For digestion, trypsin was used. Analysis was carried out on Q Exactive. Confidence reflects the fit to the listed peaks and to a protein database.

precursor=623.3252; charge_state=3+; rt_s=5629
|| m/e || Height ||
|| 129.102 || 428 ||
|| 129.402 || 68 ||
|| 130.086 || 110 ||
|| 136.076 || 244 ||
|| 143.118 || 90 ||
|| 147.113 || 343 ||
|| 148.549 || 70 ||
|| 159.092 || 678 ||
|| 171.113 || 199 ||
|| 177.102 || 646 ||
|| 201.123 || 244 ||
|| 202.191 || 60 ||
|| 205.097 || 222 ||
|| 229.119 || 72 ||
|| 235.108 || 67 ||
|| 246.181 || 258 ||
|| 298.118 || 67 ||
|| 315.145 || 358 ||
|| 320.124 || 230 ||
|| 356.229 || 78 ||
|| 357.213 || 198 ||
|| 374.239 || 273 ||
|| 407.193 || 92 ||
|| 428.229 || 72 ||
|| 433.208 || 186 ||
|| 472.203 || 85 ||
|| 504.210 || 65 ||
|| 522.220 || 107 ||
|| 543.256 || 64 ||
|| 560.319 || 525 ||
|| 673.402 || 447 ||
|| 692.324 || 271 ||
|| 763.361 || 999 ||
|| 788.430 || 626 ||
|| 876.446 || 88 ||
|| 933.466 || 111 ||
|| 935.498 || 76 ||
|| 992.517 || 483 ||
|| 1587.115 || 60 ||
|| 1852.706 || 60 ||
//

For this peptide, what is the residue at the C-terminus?
Lysine (K)

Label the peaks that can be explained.
147.11 y1 +K, 246.18 y2 +V, 374.24 y3 +Q, 560.32 y4 +W, 673.40 y5 +L, 788.43 y6 +D, 935.50 y7 +F, 992.52 y8 +G, 407.19 b3 +KYD, 522.22 b4 +D, 692.32 b6 +IG, 763.36 b7 +A, 876.45 b8 +L, 933.47 b9 +G, 129.10 y1-H2O, 130.09 y1-NH3, 356.23 y3-H2O, 357.21 y3-NH3, 504.21 b4-H2O, 143.12 int(IG-CO), 171.11 int(IG), 177.10 int(GF-CO), 201.12 int(DI-CO), 205.10 int(GF), 229.12 int(DI), 315.15 int(WQ), 320.12 int(GFD), 428.23 int(LWQ), 433.21 int(LGFD), 543.26 int(DLWQ), 136.08 imm. Y, 159.09 imm. W

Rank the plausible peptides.
KYDDIGALGFDLWQVK [0.99]

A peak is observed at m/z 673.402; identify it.
m/z 673.402 corresponds to y5, i.e. the last 5 residues (LWQVK), charge 1+.

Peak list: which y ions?
y1, y2, y3, y4, y5, y6, y7 and y8.